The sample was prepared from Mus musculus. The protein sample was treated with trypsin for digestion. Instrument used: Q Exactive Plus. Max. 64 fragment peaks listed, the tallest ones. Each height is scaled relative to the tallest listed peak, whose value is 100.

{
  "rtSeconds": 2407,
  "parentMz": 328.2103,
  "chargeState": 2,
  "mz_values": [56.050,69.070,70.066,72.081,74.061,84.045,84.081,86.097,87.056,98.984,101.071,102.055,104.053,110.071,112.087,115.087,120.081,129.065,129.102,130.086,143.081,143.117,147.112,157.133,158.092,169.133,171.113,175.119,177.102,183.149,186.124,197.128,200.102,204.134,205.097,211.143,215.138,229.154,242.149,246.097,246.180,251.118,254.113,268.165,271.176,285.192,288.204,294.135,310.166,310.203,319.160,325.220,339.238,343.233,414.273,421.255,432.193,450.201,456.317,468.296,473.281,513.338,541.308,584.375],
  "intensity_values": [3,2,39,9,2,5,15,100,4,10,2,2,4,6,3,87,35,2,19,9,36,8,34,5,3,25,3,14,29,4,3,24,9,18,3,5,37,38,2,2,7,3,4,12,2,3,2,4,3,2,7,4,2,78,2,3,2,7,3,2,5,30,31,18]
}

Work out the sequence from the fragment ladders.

Taking the precursor at m/z 328.2103 with its charge of 2+, we get a neutral mass of 654.406 Da.

y fragments, read from the C-terminus, starting with one water and one proton (19.018):
y1 147.112: +128.094 = K
y2 246.180: +99.068 = V
y3 343.233: +97.053 = P
y4 456.317: +113.084 = L/I
y5 513.338: +57.021 = G
y6 584.375: +71.037 = A
Delta (MH+ - last y): 71.04 = A

Beginning at a proton (1.007), read the b ions from the N-terminus:
b2 143.081: +142.074 = tentatively A + A
b3 200.102: +57.021 = G

The match is AAGLPVK (calculated mass 654.406 Da). Caveat: nothing in these steps tells L from I.

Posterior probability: 98%
What each peak is: 70.066 = immonium P, 72.081 = immonium V, 84.081 = immonium K-NH3, 86.097 = immonium L/I, 101.071 = int AG-CO, 115.087 = a2, 129.065 = int AG, 129.102 = y1-H2O, 130.086 = y1-NH3, 143.081 = b2, 143.117 = int GL-CO, 147.112 = y1, 169.133 = int PV-CO, 171.113 = int GL, 183.149 = int LP-CO, 197.128 = int PV, 200.102 = b3, 211.143 = int LP, 229.154 = y2-NH3, 242.149 = int AGL, 246.180 = y2, 268.165 = int GLP, 343.233 = y3, 456.317 = y4, 513.338 = y5, 584.375 = y6